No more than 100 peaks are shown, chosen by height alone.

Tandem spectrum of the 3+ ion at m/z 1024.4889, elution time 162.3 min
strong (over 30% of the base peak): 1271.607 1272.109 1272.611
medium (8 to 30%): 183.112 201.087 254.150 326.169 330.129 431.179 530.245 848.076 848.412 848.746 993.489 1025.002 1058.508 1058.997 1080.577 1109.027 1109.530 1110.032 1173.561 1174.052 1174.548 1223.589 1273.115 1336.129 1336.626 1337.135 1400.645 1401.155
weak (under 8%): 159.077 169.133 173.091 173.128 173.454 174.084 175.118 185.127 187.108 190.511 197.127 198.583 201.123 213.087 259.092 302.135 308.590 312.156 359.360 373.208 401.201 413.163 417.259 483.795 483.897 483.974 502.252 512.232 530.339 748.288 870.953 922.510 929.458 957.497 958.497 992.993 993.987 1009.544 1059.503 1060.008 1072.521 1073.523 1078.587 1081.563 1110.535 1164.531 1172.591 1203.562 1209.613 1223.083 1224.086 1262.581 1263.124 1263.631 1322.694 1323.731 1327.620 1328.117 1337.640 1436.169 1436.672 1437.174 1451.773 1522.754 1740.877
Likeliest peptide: VTAEEPVETMEDFAAELEASYQTLNKR (99%)
Error: +0.2 ppm
Intensity explained: 77%
Neutral mass: 3070.445 Da
Order taken from the database: V1-T2, E11-D12, F13-A14, Y21-T23, N25-K26
Ion assignments:
mz,ion
159.077,internal AS
169.133,internal PV-CO
173.091,internal TA
173.128,a2
175.118,y1
183.112,b2-H2O
197.127,internal PV
201.087,internal AE
201.123,b2
254.150,b3-H2O
259.092,internal EE
302.135,internal TAE
326.169,internal EPV
330.129,internal AEE
373.208,a4
401.201,b4
417.259,y3
431.179,internal TAEE
502.252,a5
512.232,b5-H2O
530.245,b5
530.339,y4
870.953,y15(2+)
922.510,y7
992.993,y17(2+)
993.489,y17(2+) iso1
993.987,y17(2+) iso2
1009.544,y8
1058.508,y18(2+)
1080.577,y9
1109.027,y19(2+)
1109.530,y19(2+) iso1
1110.032,y19(2+) iso2
1110.535,y19(2+) iso3
1164.531,y20-H2O(2+)
1173.561,y20(2+)
1209.613,y10
1223.083,y21(2+)
1223.589,y21(2+) iso1
1224.086,y21(2+) iso2
1262.581,y22-H2O(2+)
1271.607,y22(2+)
1272.109,y22(2+) iso1
1272.611,y22(2+) iso2
1273.115,y22(2+) iso3
1322.694,y11
1327.620,y23-NH3(2+)
1328.117,y23-NH3(2+) iso1
1336.129,y23(2+)
1336.626,y23(2+) iso1
1337.135,y23(2+) iso2
1337.640,y23(2+) iso3
1400.645,y24(2+)
1401.155,y24(2+) iso1
1436.169,y25(2+)
1436.672,y25(2+) iso1
1437.174,y25(2+) iso2
1451.773,y12
1522.754,y13
1740.877,y15

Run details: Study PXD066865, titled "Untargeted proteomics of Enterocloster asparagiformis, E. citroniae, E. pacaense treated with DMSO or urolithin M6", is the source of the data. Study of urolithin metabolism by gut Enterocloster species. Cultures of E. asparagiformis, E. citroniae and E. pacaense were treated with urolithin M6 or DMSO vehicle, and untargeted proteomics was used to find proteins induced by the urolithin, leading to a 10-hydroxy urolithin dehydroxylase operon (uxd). Recorded for this sample: material: cell lysate; treatment: vehicle (DMSO); time: 4 h. Peptides were generated by digestion with trypsin. Spectra were acquired on Orbitrap Fusion.